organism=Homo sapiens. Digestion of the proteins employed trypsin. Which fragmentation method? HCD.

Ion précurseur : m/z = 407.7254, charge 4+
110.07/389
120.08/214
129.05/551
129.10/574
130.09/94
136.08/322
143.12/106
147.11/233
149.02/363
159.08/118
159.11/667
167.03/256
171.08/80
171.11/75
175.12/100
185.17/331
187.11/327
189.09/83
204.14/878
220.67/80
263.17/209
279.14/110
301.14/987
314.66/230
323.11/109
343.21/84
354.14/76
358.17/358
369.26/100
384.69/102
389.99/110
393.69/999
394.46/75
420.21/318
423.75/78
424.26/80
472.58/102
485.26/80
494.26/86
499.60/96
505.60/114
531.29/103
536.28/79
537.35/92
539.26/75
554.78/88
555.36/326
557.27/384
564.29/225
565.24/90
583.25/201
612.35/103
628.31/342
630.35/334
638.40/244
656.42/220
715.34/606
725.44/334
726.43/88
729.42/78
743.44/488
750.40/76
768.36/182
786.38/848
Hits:
1. LVRVSTSVASAHTDGK	almost certain
Modifications: none
Calculated mass: 1626.8689 Da
Intensity explained: 63%
Bond coverage: 13 of 15
Protein match: Centromere protein L (CENPL, Q8N0S6)
Position in protein: 304-319
Residues whose order the peaks leave open: V4-S5, T13-D14
Labelled peaks: 393.69 (y8++), 204.14 (y2), 786.38 (y8), 715.34 (y7), 129.10 (y1-H2O), 743.44 (b7), 110.07 (H immonium), 557.27 (y5), 358.17 (y7++), 628.31 (y6), 725.44 (b7-H2O), 185.17 (a2), 187.11 (y2-NH3), 555.36 (b5), 420.21 (y4), 638.40 (b6-H2O), 147.11 (y1), 314.66 (y6++), 656.42 (b6), 768.36 (y8-H2O), 159.08 (AS internal), 505.60 (y15+++), 279.14 (y5++), 143.12 (VA-CO internal), 384.69 (y8-H2O++), 472.58 (y14+++), 369.26 (b3), 130.09 (y1-NH3), 537.35 (b5-H2O), 343.21 (RVS internal), 189.09 (ST internal), 171.08 (ST-H2O internal), 354.14 (HTD internal), 171.11 (VA internal), 539.26 (y5-H2O)